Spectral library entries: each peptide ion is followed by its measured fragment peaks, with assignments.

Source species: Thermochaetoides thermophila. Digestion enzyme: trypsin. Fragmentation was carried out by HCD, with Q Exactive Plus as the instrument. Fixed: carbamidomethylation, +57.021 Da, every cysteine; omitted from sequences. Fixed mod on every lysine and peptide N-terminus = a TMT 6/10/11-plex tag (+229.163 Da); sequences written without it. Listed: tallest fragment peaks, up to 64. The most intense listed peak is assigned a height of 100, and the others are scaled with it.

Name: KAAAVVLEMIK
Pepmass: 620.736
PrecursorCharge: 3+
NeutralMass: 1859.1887
data:
  173.4641: 7
  173.4735: 2
  185.1643: 2  # internal VL-CO
  213.1592: 2  # internal VL
  215.1377: 2  # internal LE-CO
  217.1356: 2
  230.1693: 14  # tag ion
  243.1331: 5  # internal LE
  294.2160: 2  # b1++
  315.7376: 4
  329.7349: 2  # b2++
  351.2566: 6
  365.2534: 23  # b3++
  375.2704: 2
  376.2745: 45  # y1
  386.7750: 10
  400.2706: 5
  400.7719: 54  # b4++
  435.8063: 2
  436.3088: 22
  449.8062: 6
  450.3061: 94  # b5++
  477.8449: 2
  485.8434: 9
  489.3583: 38  # y2
  499.3395: 10
  499.8404: 100  # b6++
  542.3857: 2
  555.8815: 3
  556.3822: 44  # b7++
  587.4285: 3  # b1
  606.9072: 3
  614.7321: 6  # precursor-H2O+++
  658.4648: 2  # b2
  686.4237: 15  # b9++
  729.5010: 5  # b3
  731.4320: 5  # y4-H2O
  736.8536: 2
  742.9674: 4  # b10++
  748.4384: 3
  749.4411: 59  # y4
  772.5433: 2  # a4
  800.5375: 14  # b4
  816.0168: 3
  816.5179: 4
  841.5486: 2
  843.5379: 2
  851.5338: 8
  852.0367: 21
  852.5380: 26
  853.5410: 35
  862.5249: 51  # y5
  871.6089: 3  # a5
  899.6061: 20  # b5
  961.5934: 23  # y6
  970.6785: 2  # a6
  998.6736: 15  # b6
  1060.6609: 5  # y7
  1111.7568: 6  # b7
  1131.6942: 3  # y8
  1202.7329: 2  # y9
  1240.8004: 6  # b8
  1371.8339: 3  # b9
  1551.9514: 2
Probability: 0.99

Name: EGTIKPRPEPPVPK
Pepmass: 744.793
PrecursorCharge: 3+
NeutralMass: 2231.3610
data:
  115.5135: 4
  173.4671: 15
  175.1185: 8
  230.1696: 32  # tag ion
  248.1800: 4
  276.1659: 14
  331.2175: 4  # a1
  359.2120: 12  # b1
  383.7537: 5  # y5++
  405.2079: 16
  445.2607: 5
  473.3273: 48  # y2
  530.3489: 4
  542.2725: 5
  558.3445: 7
  572.3975: 4  # y3
  599.8784: 5
  606.7957: 4
  612.3822: 6  # b7-NH3++
  620.8912: 15  # b7++
  623.3782: 8  # y9++
  625.3893: 8  # y13+++
  669.4567: 5
  692.4194: 4
  714.8607: 4
  719.9425: 20
  722.8616: 5
  724.7819: 4
  725.4286: 10  # b9-NH3++
  730.1202: 11
  730.7874: 10
  733.4404: 7
  733.9399: 93  # b9++
  735.3705: 7
  735.8680: 18
  738.7894: 20  # precursor-H2O+++
  739.1200: 70  # precursor-NH3+++
  766.5009: 66  # y5
  830.9938: 4  # b11++
  831.4678: 4
  831.4838: 4
  858.5386: 4
  866.5266: 13
  872.0131: 4  # b12-NH3++
  880.5267: 25  # b12++
  909.0679: 4  # y12++
  930.4053: 5
  937.5828: 21  # y13++
  987.6218: 9  # b5
  992.5944: 8  # y7
  1002.1046: 16
  1029.1110: 6
  1029.6133: 14
  1030.6158: 18
  1037.6241: 23
  1038.1234: 100
  1083.5416: 13
  1212.5790: 5
  1213.5813: 6
  1312.7520: 4
  1330.6183: 9
  1331.6195: 11
  1332.6252: 16
  1333.6289: 18
Probability: 0.99

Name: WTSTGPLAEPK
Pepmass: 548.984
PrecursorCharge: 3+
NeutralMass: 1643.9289
data:
  110.0710: 3
  120.0804: 8
  136.0753: 7
  155.0808: 3  # internal GP
  172.0964: 6
  173.4622: 4
  173.4719: 5
  175.1185: 5
  183.1488: 6  # internal PL-CO
  200.0912: 4
  201.0867: 3  # internal AE
  211.1437: 3  # internal PL
  230.1131: 7
  230.1695: 17  # tag ion
  237.1672: 16  # y2++
  248.1801: 5
  285.6935: 9
  288.2021: 9
  301.2062: 4
  365.2375: 5
  372.6964: 8
  376.2746: 37  # y1
  416.2499: 3  # b1
  421.2229: 5
  430.2278: 4
  463.3059: 4
  472.3239: 3
  473.3271: 100  # y2
  487.2836: 5
  489.3583: 6
  504.3333: 3
  517.2958: 4  # b2
  570.3802: 16
  584.3602: 6  # y3-H2O
  588.4250: 3
  602.3711: 8  # y3
  604.3297: 5  # b3
  604.3693: 3
  611.3505: 3
  626.3677: 3
  639.3438: 2
  650.3226: 3
  673.4070: 9  # y4
  676.3601: 2
  684.4252: 3
  687.3639: 4  # b4-H2O
  705.3766: 8  # b4
  726.3782: 3
  733.3709: 6
  744.3861: 7  # b5-H2O
  762.3969: 58  # b5
  767.4301: 5
  797.4276: 2
  810.4340: 7
  849.4013: 3
  868.4655: 3
  877.4490: 3
  919.5115: 3
  939.5931: 3
  940.5027: 3
  941.5071: 4
  944.5369: 4  # a7
  972.5325: 8  # b7
  1043.5682: 4  # b8
Probability: 0.99